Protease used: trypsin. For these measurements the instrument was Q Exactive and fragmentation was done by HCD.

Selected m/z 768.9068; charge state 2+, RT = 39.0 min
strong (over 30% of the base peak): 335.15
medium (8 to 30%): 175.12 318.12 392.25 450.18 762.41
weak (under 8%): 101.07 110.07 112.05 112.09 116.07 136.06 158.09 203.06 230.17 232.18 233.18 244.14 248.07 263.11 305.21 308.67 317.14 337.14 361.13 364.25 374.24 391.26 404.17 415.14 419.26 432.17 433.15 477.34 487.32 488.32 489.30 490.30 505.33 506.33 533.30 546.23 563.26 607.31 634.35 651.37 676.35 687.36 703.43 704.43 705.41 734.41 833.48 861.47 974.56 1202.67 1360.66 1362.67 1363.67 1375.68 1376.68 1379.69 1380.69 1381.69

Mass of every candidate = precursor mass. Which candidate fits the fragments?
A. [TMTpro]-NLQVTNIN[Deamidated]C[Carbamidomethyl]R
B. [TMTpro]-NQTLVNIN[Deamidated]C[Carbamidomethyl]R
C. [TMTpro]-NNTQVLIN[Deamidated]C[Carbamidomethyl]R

Answer: C
Matched b and y ions per candidate: 7 for A, 7 for B and 12 for C.

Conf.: almost certain
Matched peaks: y1 at 175.12, y2 at 335.15, y3 at 450.18, y4 at 563.26, y5 at 676.35, b1 at 419.26, b2 at 533.30, b3 at 634.35, b4 at 762.41, b5 at 861.47, b6 at 974.56, b8 at 1202.67, y1-NH3 at 158.09, y2-H2O at 317.14, y2-NH3 at 318.12, y3-H2O at 432.17, y3-NH3 at 433.15, y4-NH3 at 546.23, a1 at 391.26, a4 at 734.41, a5 at 833.48, imm Q at 101.07, imm R-NH3 at 112.09, cleaved tag at 305.21